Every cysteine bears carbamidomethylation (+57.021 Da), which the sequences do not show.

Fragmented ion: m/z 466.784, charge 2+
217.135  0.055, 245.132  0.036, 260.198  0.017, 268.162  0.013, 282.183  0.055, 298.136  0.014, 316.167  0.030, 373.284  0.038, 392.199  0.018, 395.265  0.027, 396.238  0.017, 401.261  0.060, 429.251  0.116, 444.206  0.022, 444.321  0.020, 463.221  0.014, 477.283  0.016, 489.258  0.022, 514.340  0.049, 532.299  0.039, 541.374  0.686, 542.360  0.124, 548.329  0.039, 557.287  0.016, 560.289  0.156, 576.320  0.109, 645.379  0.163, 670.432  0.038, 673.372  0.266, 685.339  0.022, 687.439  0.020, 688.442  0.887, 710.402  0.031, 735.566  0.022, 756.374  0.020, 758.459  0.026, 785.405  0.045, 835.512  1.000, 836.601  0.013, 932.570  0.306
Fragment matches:
260.198: y2+
373.284: y3+
444.321: y4+
541.374: y5+
688.442: y6+
835.512: y7+
245.132: b2+
392.199: b3+
560.289: b5+
673.372: b6+
217.135: a2+
645.379: a6+
932.570: precursor+
282.183: internal PAL
316.167: internal FPA
395.265: internal PALI
429.251: internal FPAL
Top candidate: PFFPALIK
How sure: almost certain, 99%
Also possible: n/a
Elemental formula: C49H73N9O9
Monoisotopic mass: 931.5531 Da
Explained intensity: 83%
Bonds covered: 6 of 7
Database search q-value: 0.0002
Source protein: Nucleoside diphosphate kinase (AM587_10009963, W2IY18)
Species: Phytophthora nicotianae
Precursor neutral mass: 931.553 Da

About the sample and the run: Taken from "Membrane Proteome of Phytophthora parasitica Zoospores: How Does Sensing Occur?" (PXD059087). Organism(s): Phytophthora nicotianae. Experimental condition: material: zoospore flagella membrane fraction; time: zoospore stage; medium: V8 liquid medium, then 2% water agar for 7 days, zoospores released in water; extract: membrane-enriched (Mem-PER), SDS-PAGE gel band in-gel tryptic digest. Proteolysis was carried out with trypsin. For these measurements the instrument was timsTOF Pro.